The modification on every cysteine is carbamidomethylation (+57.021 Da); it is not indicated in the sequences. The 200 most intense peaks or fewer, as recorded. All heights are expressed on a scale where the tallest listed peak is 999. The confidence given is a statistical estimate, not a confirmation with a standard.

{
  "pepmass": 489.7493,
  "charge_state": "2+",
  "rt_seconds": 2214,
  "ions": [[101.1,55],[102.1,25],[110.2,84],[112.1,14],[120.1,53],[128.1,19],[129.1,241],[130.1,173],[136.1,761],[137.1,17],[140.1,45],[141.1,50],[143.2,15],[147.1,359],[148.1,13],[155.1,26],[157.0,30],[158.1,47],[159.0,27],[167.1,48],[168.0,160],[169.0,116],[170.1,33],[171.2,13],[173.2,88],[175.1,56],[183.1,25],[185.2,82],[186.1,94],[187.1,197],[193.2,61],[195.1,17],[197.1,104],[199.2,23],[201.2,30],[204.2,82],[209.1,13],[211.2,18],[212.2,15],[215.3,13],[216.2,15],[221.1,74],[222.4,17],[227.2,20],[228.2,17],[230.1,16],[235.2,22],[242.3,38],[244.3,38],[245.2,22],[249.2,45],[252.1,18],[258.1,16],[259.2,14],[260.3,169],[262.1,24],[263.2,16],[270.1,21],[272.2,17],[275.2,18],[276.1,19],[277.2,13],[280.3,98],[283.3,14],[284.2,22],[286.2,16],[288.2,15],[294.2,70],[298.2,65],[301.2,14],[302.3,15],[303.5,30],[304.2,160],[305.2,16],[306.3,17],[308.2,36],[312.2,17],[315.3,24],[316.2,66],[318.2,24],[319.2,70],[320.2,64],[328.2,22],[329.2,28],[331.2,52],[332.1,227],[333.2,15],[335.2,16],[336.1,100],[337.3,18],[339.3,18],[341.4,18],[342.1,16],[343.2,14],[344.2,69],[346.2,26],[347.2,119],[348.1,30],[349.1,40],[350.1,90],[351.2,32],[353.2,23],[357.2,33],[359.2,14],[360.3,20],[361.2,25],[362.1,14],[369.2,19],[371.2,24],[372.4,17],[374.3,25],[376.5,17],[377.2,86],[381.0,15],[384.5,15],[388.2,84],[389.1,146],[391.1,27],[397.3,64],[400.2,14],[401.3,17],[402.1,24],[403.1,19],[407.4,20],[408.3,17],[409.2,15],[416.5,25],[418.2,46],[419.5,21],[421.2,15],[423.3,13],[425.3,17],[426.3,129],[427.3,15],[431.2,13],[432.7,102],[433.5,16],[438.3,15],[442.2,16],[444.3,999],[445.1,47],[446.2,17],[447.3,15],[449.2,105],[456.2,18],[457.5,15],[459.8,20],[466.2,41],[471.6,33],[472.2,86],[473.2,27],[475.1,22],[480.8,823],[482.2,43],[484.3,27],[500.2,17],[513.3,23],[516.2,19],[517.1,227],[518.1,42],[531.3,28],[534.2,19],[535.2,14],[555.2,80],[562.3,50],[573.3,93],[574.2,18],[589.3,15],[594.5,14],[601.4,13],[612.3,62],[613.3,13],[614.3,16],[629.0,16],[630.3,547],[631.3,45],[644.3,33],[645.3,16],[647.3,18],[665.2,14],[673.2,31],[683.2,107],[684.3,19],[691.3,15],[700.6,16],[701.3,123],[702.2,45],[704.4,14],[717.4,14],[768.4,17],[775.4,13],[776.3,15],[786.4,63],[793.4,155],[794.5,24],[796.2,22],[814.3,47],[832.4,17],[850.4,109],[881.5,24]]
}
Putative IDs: {"QGYGEPSLK": 0.99}
Modifications: none
Elemental formula: C43H67N11O15
Monoisotopic mass: 977.4818 Da
Mass error: +2.3 ppm
Bond coverage: 8 of 8
What each peak is: {"101.1": "a1", "129.1": "y1-H2O", "136.1": "imm Y", "147.1": "y1", "158.1": "a2", "168.0": "b2-H2O", "186.1": "b2", "260.3": "y2", "329.2": "y3-H2O", "331.2": "b3-H2O", "332.1": "b3-NH3", "347.2": "y3", "349.1": "b3", "389.1": "b4-NH3", "444.3": "y4", "445.1": "y4 M+1", "480.8": "precursor-H2O 2+", "517.1": "b5-H2O", "573.3": "y5", "574.2": "y5 M+1", "612.3": "y6-H2O", "613.3": "y6-H2O M+1", "630.3": "y6", "631.3": "y6 M+1", "701.3": "b7-H2O", "793.4": "y7", "794.5": "y7 M+1", "814.3": "b8-H2O", "850.4": "y8"}

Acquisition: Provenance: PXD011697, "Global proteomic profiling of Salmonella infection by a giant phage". Organism(s): Salmonella phage SPN3US. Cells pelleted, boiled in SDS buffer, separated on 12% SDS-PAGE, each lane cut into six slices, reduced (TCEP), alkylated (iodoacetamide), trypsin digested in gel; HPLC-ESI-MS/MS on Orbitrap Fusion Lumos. Experimental condition: material: cells; medium: M9CA medium with glucose. The digestion used trypsin. Tandem mass spectra were obtained on Orbitrap Fusion Lumos. Low-resolution MS/MS; allow 0.5 m/z on fragment masses.